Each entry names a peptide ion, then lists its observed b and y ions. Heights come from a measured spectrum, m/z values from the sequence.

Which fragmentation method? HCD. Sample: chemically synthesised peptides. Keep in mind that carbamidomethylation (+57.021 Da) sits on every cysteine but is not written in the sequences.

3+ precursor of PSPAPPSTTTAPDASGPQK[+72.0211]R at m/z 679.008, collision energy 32
175.119	23	y1
185.092	40	b2
252.150	1	y3(2+)
282.145	11	b3
300.677	12	y4(2+)
329.188	13	y5(2+)
353.182	28	b4
372.704	6	y6(2+)
375.235	6	y2
450.235	10	b5
465.736	5	y8(2+)
503.294	3	y3
514.262	64	y9(2+)
547.287	4	b6
549.781	3	y10(2+)
600.304	1	y11(2+)
600.346	38	y4
634.320	16	b7
657.368	38	y5
735.367	4	b8
744.400	31	y6
793.394	3	y15(2+)
815.437	25	y7
836.415	3	b9
841.921	14	y16(2+)
930.464	25	y8
937.463	6	b10
1008.500	15	b11
1027.517	100	y9
1098.554	12	y10
1199.601	3	y11
1291.616	1	b14
1300.649	1	y12
1378.649	1	b15
1435.670	1	b16

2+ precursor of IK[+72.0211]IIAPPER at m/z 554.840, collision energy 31
175.119	12	y1
249.637	1	y4(2+)
285.156	1	y5(2+)
304.162	1	y2
314.207	82	b2
401.214	4	y3
427.292	31	b3
498.267	49	y4
540.376	4	b4
569.304	42	y5
611.413	1	b5
682.388	75	y6
795.472	100	y7
995.588	6	y8

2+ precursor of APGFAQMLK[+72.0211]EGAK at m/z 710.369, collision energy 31
147.113	24	y1
169.097	11	b2
218.150	2	y2
226.119	100	b3
275.171	15	y3
373.187	23	b4
404.214	21	y4
444.224	4	b5
508.765	3	b9(2+)
604.330	4	y5
637.316	10	b12(2+)
674.850	55	y12(2+)
703.323	5	b7
717.414	12	y6
816.407	8	b8
848.455	15	y7
976.513	13	y8
1047.550	27	y9
1194.619	3	y10
1251.640	16	y11

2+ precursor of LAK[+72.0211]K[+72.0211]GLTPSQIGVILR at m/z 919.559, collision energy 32
175.119	12	y1
185.128	5	b2
288.203	7	y2
385.245	45	b3
401.287	9	y3
491.806	1	y9(2+)
500.355	1	y4
542.330	1	y10(2+)
557.377	19	y5
585.361	7	b4
627.382	1	y12(2+)
642.382	6	b5
670.461	8	y6
755.466	4	b6
798.520	2	y7
827.499	3	y14(2+)
856.514	6	b7
885.552	4	y8
953.567	1	b8
982.604	100	y9
1083.652	38	y10
1196.736	11	y11
1253.758	75	y12
1453.874	26	y13
1653.990	1	y14

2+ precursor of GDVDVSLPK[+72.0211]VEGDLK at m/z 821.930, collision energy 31
147.113	9	y1
173.056	9	b2
260.197	12	y2
272.124	21	b3
375.224	1	y3
387.151	53	b4
432.245	14	y4
479.266	3	y8(2+)
486.219	16	b5
535.808	1	y9(2+)
561.288	14	y5
573.251	9	b6
579.324	1	y10(2+)
606.311	4	b11(2+)
628.858	3	y11(2+)
660.356	8	y6
686.336	2	b7
783.388	1	b8
860.472	2	y7
957.525	100	y8
983.504	1	b9
1070.609	16	y9
1157.641	56	y10
1256.710	6	y11
1371.737	5	y12

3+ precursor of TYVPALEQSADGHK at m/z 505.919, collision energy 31
147.113	10	y1
171.100	1	y3(2+)
264.132	2	y5(2+)
265.118	100	b2
284.172	4	y2
307.648	2	y6(2+)
341.193	14	y3
364.187	7	b3
371.678	2	y7(2+)
436.199	2	y8(2+)
456.220	10	y4
492.741	6	y9(2+)
527.257	6	y5
528.259	11	y10(2+)
532.277	5	b5
576.786	87	y11(2+)
614.289	22	y6
626.320	27	y12(2+)
645.361	4	b6
685.323	1	b13(2+)
707.852	1	y13(2+)
742.348	15	y7
871.390	20	y8
984.474	25	y9
1055.512	16	y10
1152.564	5	y11

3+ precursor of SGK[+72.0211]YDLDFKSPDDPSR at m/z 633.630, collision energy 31
145.061	37	b2
175.119	31	y1
262.151	2	y2
312.137	1	b5(2+)
343.659	11	y6(2+)
345.177	84	b3
359.204	100	y3
387.175	5	y7(2+)
451.222	6	y8(2+)
474.231	18	y4
508.240	8	b4
524.757	16	y9(2+)
563.774	1	b9(2+)
589.258	11	y5
638.812	6	y11(2+)
655.817	3	b11(2+)
686.310	55	y6
696.326	20	y12(2+)
736.351	3	b6
773.342	69	y7
777.857	37	y13(2+)
851.378	7	b7
877.915	4	y14(2+)
901.437	30	y8
906.426	4	y15(2+)
998.447	1	b8
1048.506	5	y9
1126.542	1	b9
1163.533	4	y10
1213.573	1	b10
1276.617	3	y11

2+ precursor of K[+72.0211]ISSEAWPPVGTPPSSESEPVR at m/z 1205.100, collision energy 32
175.119	19	y1
314.207	20	b2
371.240	10	y3
401.239	13	b3
500.283	1	y4
587.315	10	y5
617.314	5	b5
671.336	11	y13(2+)
688.351	20	b6
768.389	100	y15(2+)
803.389	4	y7
847.425	4	b16(2+)
861.428	4	y16(2+)
874.430	33	b7
890.421	2	y8
971.483	9	b8
987.474	2	y9
1084.527	35	y10
1185.575	12	y11
1242.596	17	y12
1341.664	2	y13
1438.717	15	y14
1519.779	1	b14
1535.770	94	y15
1721.849	1	y16
1792.886	5	y17

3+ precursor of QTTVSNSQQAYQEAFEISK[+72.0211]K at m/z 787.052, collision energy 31
147.113	100	y1
230.114	41	b2
331.161	4	b3
347.229	42	y2
430.230	20	b4
434.261	42	y3
512.271	19	y8(2+)
547.345	24	y4
631.305	5	b6
657.832	10	y10(2+)
676.388	30	y5
693.351	4	y11(2+)
718.337	15	b7
823.456	42	y6
894.493	30	y7
1014.997	11	y17(2+)
1023.536	21	y8
1151.594	39	y9
1314.658	21	y10
1385.695	14	y11

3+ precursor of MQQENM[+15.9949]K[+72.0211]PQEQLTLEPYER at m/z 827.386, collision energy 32
175.119	78	y1
260.106	29	b2
282.642	16	y4(2+)
388.165	14	b3
454.230	11	y7(2+)
467.225	16	y3
517.208	14	b4
564.278	100	y4
631.250	12	b5
666.782	6	b10(2+)
693.320	51	y5
751.878	9	y12(2+)
778.286	2	b6
787.353	4	b12(2+)
806.404	32	y6
851.936	1	y13(2+)
907.452	90	y7
925.454	2	y14(2+)
978.402	30	b7
1007.466	1	b16(2+)
1020.536	45	y8
1148.595	30	y9
1203.513	1	b9
1277.637	20	y10
1332.556	7	b10
1502.749	4	y12